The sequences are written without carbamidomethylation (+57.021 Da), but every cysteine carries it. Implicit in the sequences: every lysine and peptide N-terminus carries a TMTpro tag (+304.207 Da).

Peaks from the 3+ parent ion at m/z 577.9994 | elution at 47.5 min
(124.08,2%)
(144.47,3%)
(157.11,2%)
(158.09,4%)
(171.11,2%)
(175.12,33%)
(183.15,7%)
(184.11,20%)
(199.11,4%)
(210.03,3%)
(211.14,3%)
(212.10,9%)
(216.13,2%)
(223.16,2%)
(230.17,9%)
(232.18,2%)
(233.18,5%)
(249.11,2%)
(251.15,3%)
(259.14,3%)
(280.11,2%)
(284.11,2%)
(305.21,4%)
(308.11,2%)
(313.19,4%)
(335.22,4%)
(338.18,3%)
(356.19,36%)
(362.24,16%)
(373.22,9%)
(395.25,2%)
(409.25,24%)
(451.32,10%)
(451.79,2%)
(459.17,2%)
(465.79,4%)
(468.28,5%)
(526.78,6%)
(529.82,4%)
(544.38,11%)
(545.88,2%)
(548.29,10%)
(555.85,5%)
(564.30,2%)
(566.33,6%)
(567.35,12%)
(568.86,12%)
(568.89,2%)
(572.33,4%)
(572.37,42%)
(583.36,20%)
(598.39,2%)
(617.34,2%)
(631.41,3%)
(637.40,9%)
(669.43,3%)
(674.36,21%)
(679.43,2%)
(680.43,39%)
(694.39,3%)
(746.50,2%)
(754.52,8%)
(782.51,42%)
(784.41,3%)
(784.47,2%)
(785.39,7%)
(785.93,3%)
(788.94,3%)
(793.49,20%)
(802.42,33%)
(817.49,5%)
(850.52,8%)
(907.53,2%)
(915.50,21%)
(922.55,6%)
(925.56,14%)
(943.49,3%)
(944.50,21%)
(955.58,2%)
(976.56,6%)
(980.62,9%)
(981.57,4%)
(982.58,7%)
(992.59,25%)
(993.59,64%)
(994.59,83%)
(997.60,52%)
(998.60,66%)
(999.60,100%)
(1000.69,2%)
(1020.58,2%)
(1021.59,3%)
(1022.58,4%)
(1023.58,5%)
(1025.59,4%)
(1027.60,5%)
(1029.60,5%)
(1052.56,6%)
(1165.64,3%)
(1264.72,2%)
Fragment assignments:
157.11 → y1-H2O
158.09 → y1-NH3
175.12 → y1
305.21 → whole tag
356.19 → int. QGIG
409.25 → b4²⁺
465.79 → b5²⁺
468.28 → b1
526.78 → y10²⁺
529.82 → b6²⁺
567.35 → b2
572.33 → prec-NH3³⁺
617.34 → y6
674.36 → y7
680.43 → b3
694.39 → b10²⁺
784.41 → y8-H2O
785.39 → y8-NH3
802.42 → y8
817.49 → b4
915.50 → y9
1052.56 → y10
1165.64 → y11
1264.72 → y12
Peptide call: YVLHIQGSQGIGR
Chance of being right: 99%
Next best: none found
Formula: C71[13C]7H127N21[15N]2O21 | Error: +0.7 ppm | Backbone bonds with an ion: 9 of 12 | Protein: Sodium-dependent proline transporter (Slc6a7, Q6PGE7) | Location: 197-209 | Species: Mus musculus

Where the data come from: organism=Mus musculus. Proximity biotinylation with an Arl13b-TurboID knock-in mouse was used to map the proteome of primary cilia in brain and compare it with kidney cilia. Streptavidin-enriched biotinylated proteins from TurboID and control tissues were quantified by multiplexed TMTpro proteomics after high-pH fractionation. Sample conditions: extract: streptavidin-enriched biotinylated proteins; fraction: fraction 9. Protein cleavage by trypsin. Fragmented using HCD.